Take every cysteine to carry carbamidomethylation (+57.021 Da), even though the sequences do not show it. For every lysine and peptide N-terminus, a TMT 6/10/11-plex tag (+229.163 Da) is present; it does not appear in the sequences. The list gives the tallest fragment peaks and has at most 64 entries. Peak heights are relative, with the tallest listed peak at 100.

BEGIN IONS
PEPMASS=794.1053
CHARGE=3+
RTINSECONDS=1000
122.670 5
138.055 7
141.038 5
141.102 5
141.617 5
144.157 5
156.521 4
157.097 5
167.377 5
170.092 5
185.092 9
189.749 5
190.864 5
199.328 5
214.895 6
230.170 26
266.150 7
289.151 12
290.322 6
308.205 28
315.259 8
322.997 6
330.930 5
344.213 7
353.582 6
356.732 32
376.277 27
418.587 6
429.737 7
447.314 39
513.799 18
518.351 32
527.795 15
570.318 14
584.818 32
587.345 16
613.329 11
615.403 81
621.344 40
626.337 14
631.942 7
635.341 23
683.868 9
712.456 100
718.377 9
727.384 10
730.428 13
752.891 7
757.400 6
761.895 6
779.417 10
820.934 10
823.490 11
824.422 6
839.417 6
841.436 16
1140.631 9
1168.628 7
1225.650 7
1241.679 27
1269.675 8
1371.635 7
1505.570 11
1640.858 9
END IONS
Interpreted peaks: 376.28 y1 +K; 447.31 y2 +A; 518.35 y3 +A; 615.40 y4 +P; 308.21 y4(2+); 712.46 y5 +P; 356.73 y5(2+); 344.21 b1 +N; 587.35 b3 +SR; 429.74 b6(2+) +PSS; 527.80 b8(2+) +PV; 1168.63 b9 +N; 584.82 b9(2+); 1269.68 b10 +T; 635.34 b10(2+); 683.87 b11(2+) +P; 727.38 b12(2+) +S; 823.49 y6-NH3; 570.32 b3-NH3; 841.44 b6-NH3; 626.34 b10-H2O(2+); 718.38 b12-H2O(2+); 761.90 b13-H2O(2+); 1140.63 a9; 1241.68 a10; 157.10 internal-PS-CO; 185.09 internal-PS; 266.15 internal-PPA; 230.17 whole tag
Best hit: NSRPSSPVNTPSSQPPAAK
Estimated confidence: confident
Other contenders: none
Molecular formula: C96[13C]8H172N28[15N]2O33
Mass error: +1.2 ppm
Share of listed intensity explained: 69%
Precursor neutral mass: 2379.294 Da

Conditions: Sample organism: Rattus norvegicus. Experimental condition: material: whole brain. Enzymatic digestion was performed using trypsin. Spectra were recorded on Orbitrap Fusion using HCD fragmentation.